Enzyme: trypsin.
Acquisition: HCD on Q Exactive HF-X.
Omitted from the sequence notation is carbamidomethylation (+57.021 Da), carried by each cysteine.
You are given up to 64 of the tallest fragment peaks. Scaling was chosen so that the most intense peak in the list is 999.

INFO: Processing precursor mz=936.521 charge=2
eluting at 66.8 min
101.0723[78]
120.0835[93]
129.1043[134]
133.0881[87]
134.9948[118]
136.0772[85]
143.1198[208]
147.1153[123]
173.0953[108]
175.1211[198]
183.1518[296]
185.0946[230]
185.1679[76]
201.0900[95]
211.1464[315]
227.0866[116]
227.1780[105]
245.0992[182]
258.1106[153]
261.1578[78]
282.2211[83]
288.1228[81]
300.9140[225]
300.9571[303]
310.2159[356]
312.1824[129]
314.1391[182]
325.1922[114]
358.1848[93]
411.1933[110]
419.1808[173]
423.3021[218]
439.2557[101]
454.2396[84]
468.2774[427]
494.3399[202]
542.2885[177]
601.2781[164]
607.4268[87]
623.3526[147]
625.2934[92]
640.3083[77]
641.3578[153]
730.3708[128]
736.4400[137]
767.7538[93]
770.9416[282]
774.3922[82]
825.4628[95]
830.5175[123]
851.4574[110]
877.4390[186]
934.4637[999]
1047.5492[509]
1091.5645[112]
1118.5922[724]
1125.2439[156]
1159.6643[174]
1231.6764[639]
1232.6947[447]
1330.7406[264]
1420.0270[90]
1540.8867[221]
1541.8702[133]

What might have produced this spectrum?
TTEPIVLALGFFDGVHR
Match probability: 0.99

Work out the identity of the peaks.
imm(F) = 120.0835 | y_1 = 175.1211 | int(PI-CO) = 183.1518 | b_2-H2O = 185.0946 | int(PI) = 211.1464 | int(PIV) = 310.2159 | y_2 = 312.1824 | b_3-H2O = 314.1391 | b_4-H2O = 411.1933 | int(PIVL) = 423.3021 | y_4 = 468.2774 | int(PIVLA) = 494.3399 | b_5 = 542.2885 | int(PIVLAL) = 607.4268 | b_6-H2O = 623.3526 | b_6 = 641.3578 | y_6 = 730.3708 | b_7-H2O = 736.4400 | y_14 2+ = 770.9416 | y_7 = 877.4390 | y_8 = 934.4637 | y_9 = 1047.5492 | y_10 = 1118.5922 | y_11 = 1231.6764 | y_12 = 1330.7406 | y_14 = 1540.8867

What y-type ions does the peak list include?
y1, y2, y4, y6, y7, y8, y9, y10, y11, y12 and y14.

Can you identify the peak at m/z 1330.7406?
Ion: y_12. m/z: 1330.7406. Corresponds to the last 12 residues (VLALGFFDGVHR), charge 1+.

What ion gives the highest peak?
The signal at m/z 934.4637 is annotated y_8: the last 8 residues (GFFDGVHR), charge 1+.

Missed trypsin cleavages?
It has none.